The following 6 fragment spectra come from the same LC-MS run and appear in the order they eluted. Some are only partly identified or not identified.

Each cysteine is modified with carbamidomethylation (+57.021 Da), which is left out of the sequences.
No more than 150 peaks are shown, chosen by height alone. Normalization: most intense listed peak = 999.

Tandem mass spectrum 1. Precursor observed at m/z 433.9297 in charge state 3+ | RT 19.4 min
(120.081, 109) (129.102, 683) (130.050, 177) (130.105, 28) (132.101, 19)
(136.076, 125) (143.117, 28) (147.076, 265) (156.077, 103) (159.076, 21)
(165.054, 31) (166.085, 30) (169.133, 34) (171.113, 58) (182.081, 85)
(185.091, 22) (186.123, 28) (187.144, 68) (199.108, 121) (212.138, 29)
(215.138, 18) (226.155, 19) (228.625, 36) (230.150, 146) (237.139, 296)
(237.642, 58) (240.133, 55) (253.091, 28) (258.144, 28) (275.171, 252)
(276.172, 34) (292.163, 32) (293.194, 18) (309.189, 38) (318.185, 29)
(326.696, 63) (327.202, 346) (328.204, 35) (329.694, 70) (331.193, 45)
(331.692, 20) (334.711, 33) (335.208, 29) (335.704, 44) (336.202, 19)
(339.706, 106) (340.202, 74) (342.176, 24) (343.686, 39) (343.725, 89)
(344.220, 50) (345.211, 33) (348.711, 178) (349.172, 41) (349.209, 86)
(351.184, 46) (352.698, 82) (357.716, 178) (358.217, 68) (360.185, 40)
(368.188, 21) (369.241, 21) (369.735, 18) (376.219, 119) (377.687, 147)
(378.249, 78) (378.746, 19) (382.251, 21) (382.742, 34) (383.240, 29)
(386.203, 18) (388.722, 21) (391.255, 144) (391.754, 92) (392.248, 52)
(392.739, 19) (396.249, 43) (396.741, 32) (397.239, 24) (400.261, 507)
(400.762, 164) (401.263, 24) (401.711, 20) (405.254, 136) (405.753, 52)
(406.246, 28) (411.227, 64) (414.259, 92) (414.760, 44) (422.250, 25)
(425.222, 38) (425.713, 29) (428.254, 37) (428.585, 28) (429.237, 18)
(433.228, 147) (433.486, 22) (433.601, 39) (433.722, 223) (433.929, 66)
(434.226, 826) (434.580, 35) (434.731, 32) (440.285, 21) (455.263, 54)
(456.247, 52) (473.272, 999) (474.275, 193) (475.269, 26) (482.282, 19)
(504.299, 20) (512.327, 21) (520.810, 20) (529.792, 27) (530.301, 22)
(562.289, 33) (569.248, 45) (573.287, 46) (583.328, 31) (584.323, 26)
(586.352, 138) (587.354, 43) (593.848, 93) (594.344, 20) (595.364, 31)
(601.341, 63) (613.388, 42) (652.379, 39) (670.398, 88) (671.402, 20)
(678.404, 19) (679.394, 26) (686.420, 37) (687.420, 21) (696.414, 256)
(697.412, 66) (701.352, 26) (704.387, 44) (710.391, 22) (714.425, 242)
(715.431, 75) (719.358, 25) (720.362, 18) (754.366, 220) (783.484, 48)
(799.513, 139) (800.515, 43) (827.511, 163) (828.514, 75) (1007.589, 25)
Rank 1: no confident match

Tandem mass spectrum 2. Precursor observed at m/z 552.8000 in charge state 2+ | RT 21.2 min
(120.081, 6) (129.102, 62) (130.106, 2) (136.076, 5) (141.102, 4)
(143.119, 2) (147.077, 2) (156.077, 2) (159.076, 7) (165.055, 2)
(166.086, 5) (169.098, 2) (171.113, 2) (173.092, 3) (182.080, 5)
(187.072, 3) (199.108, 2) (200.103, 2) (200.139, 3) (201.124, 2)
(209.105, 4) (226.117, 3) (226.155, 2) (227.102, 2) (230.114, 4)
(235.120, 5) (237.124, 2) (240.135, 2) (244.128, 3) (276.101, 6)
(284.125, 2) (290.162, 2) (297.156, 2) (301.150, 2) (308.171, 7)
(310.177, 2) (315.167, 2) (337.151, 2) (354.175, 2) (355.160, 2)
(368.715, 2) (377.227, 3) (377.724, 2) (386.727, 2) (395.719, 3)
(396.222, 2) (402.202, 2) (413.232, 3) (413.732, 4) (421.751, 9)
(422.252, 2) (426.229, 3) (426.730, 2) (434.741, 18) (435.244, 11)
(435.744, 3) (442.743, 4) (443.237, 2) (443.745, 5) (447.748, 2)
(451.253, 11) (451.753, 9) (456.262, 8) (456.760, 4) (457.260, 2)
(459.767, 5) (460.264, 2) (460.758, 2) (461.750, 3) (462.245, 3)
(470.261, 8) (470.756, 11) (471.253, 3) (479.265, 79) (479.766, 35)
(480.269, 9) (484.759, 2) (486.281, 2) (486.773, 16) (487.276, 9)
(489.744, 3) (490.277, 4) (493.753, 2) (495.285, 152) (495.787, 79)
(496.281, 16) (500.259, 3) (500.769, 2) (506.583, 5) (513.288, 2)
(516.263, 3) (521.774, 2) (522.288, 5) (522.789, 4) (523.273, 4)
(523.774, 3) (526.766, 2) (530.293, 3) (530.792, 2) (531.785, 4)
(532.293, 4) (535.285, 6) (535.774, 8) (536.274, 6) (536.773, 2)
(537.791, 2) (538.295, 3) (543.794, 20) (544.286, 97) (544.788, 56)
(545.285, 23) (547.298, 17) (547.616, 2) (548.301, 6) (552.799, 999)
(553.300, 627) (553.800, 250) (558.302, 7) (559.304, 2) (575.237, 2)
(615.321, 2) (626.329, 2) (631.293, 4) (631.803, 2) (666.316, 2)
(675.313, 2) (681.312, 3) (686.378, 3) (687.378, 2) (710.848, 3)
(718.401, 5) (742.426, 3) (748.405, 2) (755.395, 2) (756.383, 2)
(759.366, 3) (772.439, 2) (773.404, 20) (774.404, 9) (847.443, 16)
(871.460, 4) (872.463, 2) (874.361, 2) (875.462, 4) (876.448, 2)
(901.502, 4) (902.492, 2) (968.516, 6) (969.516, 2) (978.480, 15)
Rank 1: DAKSRGPRAF
Confidence in the match: 0.95
Alternative assignments: -
Modified residues: none; Mass error: +1.7 ppm; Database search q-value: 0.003; Protein: Protein PRRC2B (PRRC2B, Q5JSZ5); Protein positions: 1192-1201
Peak annotations: 120.081: imm. F; 159.076: a2; 166.086: y1; 187.072: b2; 200.139: int(AK); 237.124: y2; 297.156: b3-H2O; 315.167: b3; 395.719: y7²⁺; 396.222: y7²⁺ isotope; 402.202: b4; 426.229: b8-NH3²⁺; 426.730: b8-NH3²⁺ isotope; 434.741: b8²⁺; 435.244: b8²⁺ isotope; 435.744: b8²⁺ 2nd isotope; 451.253: y8-NH3²⁺; 451.753: y8-NH3²⁺ isotope; 459.767: y8²⁺; 460.264: y8²⁺ isotope; 461.750: b9-NH3²⁺; 470.261: b9²⁺; 486.281: y9-H2O²⁺; 486.773: y9-NH3²⁺; 487.276: y9-NH3²⁺ isotope; 490.277: y4; 495.285: y9²⁺; 495.787: y9²⁺ isotope; 543.794: parent-H2O²⁺; 544.286: parent-NH3²⁺; 544.788: parent-NH3²⁺ isotope; 545.285: parent-NH3²⁺ 2nd isotope; 547.298: y5; 548.301: y5 isotope; 552.799: parent²⁺; 553.300: parent²⁺ isotope; 553.800: parent²⁺ 2nd isotope; 558.302: b5; 559.304: b5 isotope; 615.321: b6; 686.378: y6-NH3; 687.378: y6-NH3 isotope; 773.404: y7-NH3; 774.404: y7-NH3 isotope; 901.502: y8-NH3

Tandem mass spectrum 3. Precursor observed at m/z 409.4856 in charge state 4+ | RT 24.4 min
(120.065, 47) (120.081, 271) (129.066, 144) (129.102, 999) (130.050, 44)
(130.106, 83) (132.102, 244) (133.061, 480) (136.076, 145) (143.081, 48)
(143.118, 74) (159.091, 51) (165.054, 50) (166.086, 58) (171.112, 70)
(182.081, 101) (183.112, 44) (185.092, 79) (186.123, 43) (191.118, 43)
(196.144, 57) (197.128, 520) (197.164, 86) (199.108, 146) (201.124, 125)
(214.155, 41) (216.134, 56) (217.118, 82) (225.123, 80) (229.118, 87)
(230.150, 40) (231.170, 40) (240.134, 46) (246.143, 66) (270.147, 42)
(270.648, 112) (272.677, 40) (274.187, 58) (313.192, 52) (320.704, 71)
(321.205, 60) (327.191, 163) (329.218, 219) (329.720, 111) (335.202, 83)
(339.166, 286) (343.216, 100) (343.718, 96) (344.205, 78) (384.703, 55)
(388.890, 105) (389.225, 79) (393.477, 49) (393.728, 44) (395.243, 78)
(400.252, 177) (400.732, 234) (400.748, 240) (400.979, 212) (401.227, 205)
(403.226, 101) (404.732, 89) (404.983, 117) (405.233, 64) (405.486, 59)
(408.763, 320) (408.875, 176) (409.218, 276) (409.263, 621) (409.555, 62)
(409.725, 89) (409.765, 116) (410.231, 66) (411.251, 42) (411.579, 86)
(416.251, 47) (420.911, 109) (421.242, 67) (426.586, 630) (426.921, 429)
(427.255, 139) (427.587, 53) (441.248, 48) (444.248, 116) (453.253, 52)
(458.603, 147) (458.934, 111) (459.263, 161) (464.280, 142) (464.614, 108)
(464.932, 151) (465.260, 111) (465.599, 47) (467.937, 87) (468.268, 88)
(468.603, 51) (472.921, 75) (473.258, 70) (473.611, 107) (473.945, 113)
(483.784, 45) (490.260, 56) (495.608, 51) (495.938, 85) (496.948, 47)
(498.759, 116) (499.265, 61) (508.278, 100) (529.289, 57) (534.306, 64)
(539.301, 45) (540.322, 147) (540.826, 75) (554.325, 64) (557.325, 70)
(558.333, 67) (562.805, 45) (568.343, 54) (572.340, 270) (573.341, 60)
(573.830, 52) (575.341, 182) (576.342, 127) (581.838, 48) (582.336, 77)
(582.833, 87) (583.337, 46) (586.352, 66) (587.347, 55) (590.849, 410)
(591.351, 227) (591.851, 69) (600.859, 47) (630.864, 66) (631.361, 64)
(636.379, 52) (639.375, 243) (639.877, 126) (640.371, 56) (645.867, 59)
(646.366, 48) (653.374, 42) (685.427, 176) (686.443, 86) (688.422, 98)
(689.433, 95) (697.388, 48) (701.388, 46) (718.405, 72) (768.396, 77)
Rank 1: no reliable match
A peptide near this m/z would explain some peaks: KISKEVL, charge 2, m/z 408.76; its peaks: 132.102: y1; 231.170: y2; 329.218: b3; 575.341: y5; 586.352: b5; 685.427: b6; 688.422: y6

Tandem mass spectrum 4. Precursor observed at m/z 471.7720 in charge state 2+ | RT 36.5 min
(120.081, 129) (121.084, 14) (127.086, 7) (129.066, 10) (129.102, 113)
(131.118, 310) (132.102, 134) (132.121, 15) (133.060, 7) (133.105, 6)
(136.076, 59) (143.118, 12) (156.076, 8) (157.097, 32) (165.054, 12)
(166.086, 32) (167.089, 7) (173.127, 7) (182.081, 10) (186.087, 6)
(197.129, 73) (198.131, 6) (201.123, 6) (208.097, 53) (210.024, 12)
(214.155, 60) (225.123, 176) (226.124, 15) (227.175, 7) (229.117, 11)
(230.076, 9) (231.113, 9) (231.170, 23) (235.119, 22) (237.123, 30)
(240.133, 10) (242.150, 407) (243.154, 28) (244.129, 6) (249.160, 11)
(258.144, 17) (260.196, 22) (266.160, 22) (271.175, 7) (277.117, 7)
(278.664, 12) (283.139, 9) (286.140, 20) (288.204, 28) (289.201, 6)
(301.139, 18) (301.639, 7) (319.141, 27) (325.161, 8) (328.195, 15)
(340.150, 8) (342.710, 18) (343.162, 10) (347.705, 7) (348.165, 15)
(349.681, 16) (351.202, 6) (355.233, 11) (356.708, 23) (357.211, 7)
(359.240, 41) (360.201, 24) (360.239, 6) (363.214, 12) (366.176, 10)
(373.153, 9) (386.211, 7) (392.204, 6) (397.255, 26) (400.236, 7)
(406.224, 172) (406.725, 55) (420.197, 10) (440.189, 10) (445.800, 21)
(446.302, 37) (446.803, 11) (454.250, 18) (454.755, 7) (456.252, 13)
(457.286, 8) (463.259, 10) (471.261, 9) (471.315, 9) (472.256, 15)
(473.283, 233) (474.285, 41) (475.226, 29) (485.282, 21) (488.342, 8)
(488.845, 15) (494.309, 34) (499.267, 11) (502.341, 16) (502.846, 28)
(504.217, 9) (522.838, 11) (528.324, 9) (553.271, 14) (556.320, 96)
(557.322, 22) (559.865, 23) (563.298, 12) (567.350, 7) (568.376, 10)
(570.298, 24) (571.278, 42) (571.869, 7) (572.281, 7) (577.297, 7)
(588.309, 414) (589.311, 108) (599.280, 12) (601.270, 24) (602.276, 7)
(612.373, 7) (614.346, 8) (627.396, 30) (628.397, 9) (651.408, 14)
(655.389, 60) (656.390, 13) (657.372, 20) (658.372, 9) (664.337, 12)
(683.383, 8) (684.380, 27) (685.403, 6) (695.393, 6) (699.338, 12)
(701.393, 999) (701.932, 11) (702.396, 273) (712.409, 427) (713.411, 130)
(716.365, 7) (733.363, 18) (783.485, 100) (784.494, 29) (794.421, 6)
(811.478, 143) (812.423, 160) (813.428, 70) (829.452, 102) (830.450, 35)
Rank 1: LQIDNARL
Confidence in the match: 0.90
Alternative assignments: -
Modified residues: none; Mass error: +0.0 ppm; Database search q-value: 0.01
Peak annotations: 132.102: y1; 133.105: y1 isotope; 186.087: int(NA); 201.123: int(ID-CO); 214.155: a2; 225.123: b2-NH3; 226.124: b2-NH3 isotope; 229.117: int(ID); 230.076: int(DN); 242.150: b2; 243.154: b2 isotope; 271.175: y2-NH3; 288.204: y2; 343.162: int(IDN); 351.202: y6²⁺; 355.233: b3; 359.240: y3; 406.224: b7²⁺; 406.725: b7²⁺ isotope; 456.252: y4-NH3; 463.259: parent-NH3²⁺; 570.298: y5-H2O; 571.278: y5-NH3; 572.281: y5-NH3 isotope; 588.309: y5; 589.311: y5 isotope; 683.383: y6-H2O; 701.393: y6; 702.396: y6 isotope; 794.421: b7-NH3; 812.423: y7-NH3; 813.428: y7-NH3 isotope; 829.452: y7; 830.450: y7 isotope

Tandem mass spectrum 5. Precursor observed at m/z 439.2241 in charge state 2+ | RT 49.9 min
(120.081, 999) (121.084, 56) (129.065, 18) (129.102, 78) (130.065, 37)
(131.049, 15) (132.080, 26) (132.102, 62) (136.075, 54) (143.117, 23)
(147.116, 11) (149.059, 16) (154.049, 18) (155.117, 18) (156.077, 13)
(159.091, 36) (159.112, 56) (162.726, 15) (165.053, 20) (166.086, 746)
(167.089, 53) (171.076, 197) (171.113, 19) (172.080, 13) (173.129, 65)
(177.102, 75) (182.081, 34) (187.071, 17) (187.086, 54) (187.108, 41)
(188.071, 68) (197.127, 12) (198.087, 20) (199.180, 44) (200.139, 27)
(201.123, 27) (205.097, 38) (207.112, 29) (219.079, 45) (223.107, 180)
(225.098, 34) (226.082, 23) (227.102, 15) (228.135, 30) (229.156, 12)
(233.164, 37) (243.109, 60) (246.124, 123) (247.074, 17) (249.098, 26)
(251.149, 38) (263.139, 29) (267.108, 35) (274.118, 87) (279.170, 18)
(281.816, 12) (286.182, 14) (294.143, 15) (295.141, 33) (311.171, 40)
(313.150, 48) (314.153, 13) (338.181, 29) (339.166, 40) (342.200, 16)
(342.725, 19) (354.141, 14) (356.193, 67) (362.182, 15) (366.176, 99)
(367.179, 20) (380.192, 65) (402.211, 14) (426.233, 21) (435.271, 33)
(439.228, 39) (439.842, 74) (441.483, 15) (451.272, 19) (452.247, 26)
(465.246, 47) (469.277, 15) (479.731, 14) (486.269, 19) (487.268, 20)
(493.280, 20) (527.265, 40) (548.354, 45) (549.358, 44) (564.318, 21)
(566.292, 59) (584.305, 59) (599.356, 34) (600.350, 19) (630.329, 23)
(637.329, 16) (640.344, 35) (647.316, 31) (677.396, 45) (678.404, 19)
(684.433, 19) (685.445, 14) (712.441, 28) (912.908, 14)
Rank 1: QNILDAGF
Confidence in the match: 0.95
Alternative assignments: -
Modified residues: none; Mass error: -0.6 ppm; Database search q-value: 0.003; Protein: Probable ATP-dependent RNA helicase DDX52 (DDX52, Q9Y2R4); Protein positions: 178-185
Peak annotations: 120.081: imm. F; 121.084: imm. F isotope; 129.065: int(AG); 166.086: y1; 167.089: y1 isotope; 187.071: int(DA); 200.139: int(NI-CO); 205.097: y2-H2O; 223.107: y2; 225.098: b2-H2O; 226.082: b2-NH3; 228.135: int(NI); 243.109: b2; 294.143: y3; 338.181: b3-H2O; 339.166: b3-NH3; 342.200: int(ILD); 356.193: b3; 439.228: parent²⁺; 452.247: b4-NH3; 469.277: b4; 566.292: b5-H2O; 584.305: b5; 637.329: b6-H2O

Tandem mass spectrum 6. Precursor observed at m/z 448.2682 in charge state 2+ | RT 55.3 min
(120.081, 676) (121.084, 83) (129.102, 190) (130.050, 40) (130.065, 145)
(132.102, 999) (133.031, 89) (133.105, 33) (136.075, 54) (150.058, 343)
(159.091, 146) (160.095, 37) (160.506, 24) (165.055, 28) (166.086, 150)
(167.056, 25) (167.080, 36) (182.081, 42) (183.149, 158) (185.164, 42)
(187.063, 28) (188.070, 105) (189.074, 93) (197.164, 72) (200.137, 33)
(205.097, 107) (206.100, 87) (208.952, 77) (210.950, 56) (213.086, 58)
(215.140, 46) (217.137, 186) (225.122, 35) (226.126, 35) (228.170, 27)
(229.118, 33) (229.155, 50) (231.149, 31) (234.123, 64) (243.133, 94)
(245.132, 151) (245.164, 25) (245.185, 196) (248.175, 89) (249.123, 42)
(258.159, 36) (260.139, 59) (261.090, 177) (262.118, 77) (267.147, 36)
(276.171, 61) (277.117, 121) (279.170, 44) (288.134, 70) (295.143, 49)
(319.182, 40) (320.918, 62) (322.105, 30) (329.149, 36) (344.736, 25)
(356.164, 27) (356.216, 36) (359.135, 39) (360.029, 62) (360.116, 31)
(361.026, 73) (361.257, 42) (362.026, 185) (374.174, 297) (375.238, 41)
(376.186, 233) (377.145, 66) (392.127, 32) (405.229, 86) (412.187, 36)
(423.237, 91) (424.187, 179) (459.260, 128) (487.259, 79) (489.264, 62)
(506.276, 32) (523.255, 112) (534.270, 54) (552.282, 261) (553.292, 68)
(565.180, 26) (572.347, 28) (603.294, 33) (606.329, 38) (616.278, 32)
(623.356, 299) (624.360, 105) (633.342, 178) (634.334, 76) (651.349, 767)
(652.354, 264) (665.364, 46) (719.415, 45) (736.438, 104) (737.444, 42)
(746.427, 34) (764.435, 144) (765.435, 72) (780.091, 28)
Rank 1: KFFEVIL
Confidence in the match: 0.90
Alternative assignments: -
Modified residues: none; Mass error: +0.4 ppm; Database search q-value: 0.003; Protein: Large ribosomal subunit protein eL15 (RPL15, P61313); Protein positions: 128-134
Peak annotations: 120.081: imm. F; 121.084: imm. F isotope; 132.102: y1; 133.105: y1 isotope; 245.185: y2; 248.175: a2; 258.159: b2-H2O; 276.171: b2; 376.186: int(FEV); 405.229: b3-H2O; 423.237: b3; 424.187: int(FFE); 523.255: int(FFEV); 534.270: b4-H2O; 552.282: b4; 623.356: a5; 624.360: a5 isotope; 633.342: b5-H2O; 651.349: b5; 652.354: b5 isotope; 736.438: a6; 737.444: a6 isotope; 746.427: b6-H2O; 764.435: b6; 765.435: b6 isotope

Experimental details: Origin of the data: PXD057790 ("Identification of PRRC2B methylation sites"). Derived from Homo sapiens. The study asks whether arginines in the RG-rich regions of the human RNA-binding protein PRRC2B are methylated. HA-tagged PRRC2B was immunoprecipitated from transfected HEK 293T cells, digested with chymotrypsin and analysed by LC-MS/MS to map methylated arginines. Sample conditions: strain: HEK 293T; extract: chymotrypsin digest. The protease used was chymotrypsin. Acquisition: HCD on Q Exactive.